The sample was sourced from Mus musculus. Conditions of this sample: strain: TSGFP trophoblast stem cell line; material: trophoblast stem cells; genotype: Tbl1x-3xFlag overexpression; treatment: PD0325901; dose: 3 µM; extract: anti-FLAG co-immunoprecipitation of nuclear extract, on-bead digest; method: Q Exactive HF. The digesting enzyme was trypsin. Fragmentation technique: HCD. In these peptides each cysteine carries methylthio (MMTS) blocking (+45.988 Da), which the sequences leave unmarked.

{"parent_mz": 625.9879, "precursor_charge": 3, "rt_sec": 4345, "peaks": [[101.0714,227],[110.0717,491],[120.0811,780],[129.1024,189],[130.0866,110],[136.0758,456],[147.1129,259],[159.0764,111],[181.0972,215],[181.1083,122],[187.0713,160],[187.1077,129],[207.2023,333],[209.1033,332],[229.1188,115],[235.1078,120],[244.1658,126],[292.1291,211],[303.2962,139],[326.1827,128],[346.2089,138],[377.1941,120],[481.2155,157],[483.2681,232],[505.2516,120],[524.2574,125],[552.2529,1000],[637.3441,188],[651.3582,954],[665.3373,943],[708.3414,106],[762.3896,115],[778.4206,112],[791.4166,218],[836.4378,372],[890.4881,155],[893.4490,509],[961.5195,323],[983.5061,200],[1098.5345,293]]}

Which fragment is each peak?
101.0714 (immonium Q) | 110.0717 (immonium H) | 120.0811 (immonium F) | 129.1024 (y1-H2O) | 130.0866 (y1-NH3) | 147.1129 (y1) | 159.0764 (SA internal) | 181.1083 (a2) | 209.1033 (b2) | 229.1188 (LD internal) | 326.1827 (y6++) | 346.2089 (y3) | 377.1941 (PAHA internal) | 481.2155 (b6) | 483.2681 (y4) | 505.2516 (PAHAQ internal) | 524.2574 (a7) | 552.2529 (b7) | 637.3441 (a8) | 651.3582 (y6) | 665.3373 (b8) | 778.4206 (b9) | 836.4378 (y8) | 893.4490 (b10) | 983.5061 (y9) | 1098.5345 (y10)

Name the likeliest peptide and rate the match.
HAGSAGALLDFGQPAHAQK
Estimated confidence: 99%

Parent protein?
Pleckstrin homology domain-containing family G member 3 (Plekhg3, Q4VAC9), residues 499 to 517.

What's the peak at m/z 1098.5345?
m/z 1098.5345 corresponds to y10, i.e. the last 10 residues (DFGQPAHAQK), charge 1+.

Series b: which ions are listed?
b2, b6, b7, b8, b9 and b10.

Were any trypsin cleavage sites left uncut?
Count: 0.